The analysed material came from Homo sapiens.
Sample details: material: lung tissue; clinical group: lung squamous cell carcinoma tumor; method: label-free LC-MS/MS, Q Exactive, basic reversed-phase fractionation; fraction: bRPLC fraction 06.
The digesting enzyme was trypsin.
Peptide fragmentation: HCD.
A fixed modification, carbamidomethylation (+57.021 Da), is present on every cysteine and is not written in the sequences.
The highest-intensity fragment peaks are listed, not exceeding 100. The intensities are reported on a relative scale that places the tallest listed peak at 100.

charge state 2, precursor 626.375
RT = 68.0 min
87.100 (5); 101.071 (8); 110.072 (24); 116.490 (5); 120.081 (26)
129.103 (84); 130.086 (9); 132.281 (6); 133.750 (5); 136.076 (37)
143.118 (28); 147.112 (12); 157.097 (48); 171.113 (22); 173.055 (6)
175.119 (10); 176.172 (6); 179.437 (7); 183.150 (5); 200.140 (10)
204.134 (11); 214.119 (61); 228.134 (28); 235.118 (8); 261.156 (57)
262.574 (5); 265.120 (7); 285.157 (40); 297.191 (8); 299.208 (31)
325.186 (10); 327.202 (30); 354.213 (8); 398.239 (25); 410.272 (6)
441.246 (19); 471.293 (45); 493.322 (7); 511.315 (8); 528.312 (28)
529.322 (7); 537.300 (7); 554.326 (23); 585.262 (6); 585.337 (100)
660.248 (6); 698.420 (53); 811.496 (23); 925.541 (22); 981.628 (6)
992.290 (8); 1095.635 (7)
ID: (carb)-LGINLLGGPLGGK
ID confidence: 0.99
Modifications: carbamylation on the N-terminus
Formula: C56H98N16O16
Explained intensity: 79%
Taxon: Homo sapiens
Measured neutral mass: 1250.735 Da
Residues the ladder does not order: P9-L10
Peak labels: a1 129.10 | y1-17 130.09 | internal GI-28 143.12 | y1 147.11 | b1 157.10 | internal GI 171.11 | internal IN-28 200.14 | y2 204.13 | b2 214.12 | internal IN 228.13 | y3 261.16 | internal GIN 285.16 | a3 299.21 | internal LGGP 325.19 | b3 327.20 | internal GINL 398.24 | b4 441.25 | y5 471.29 | y11-17(2+) 511.32 | y6 528.31 | b5-17 537.30 | b5 554.33 | y7 585.34 | y8 698.42 | y9 811.50 | y10 925.54 | y12 1095.64